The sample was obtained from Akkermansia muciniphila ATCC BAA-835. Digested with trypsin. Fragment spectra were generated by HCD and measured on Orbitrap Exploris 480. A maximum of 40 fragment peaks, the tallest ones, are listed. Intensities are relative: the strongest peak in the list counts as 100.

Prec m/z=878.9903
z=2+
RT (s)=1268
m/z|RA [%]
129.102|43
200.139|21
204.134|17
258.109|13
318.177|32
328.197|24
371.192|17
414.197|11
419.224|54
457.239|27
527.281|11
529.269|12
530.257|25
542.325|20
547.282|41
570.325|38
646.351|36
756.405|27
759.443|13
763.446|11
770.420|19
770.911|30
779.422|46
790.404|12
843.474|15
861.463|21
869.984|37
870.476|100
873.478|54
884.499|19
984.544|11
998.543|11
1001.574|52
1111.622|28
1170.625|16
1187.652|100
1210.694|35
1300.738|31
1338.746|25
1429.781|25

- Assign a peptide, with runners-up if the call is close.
  AKQEIWKNIVQTNGK
Confidence: confident, 99%
Not ruled out: nothing close

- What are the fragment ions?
  1187.652  y10
870.476  p-NH3^2+
419.224  y4
873.478  y8
1001.574  y9
779.422  y13^2+
129.102  y1-H2O
547.282  y5
570.325  b5
869.984  p-H2O^2+
646.351  y6
1210.694  b10
318.177  y3
1300.738  y11
770.911  y13-NH3^2+
1111.622  b9
457.239  b4
756.405  b6
530.257  y5-NH3
1338.746  b11
1429.781  y12
328.197  b3
200.139  b2
542.325  a5
884.499  b7
770.420  y13-H2O^2+
204.134  y2
371.192  int(QEI)
1170.625  y10-NH3
843.474  y14^2+
759.443  y7
258.109  int(QE)
529.269  y5-H2O
998.543  b8
984.544  y9-NH3

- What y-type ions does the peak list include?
  y2, y3, y4, y5, y6, y7, y8, y9, y10, y11, y12, y13 and y14.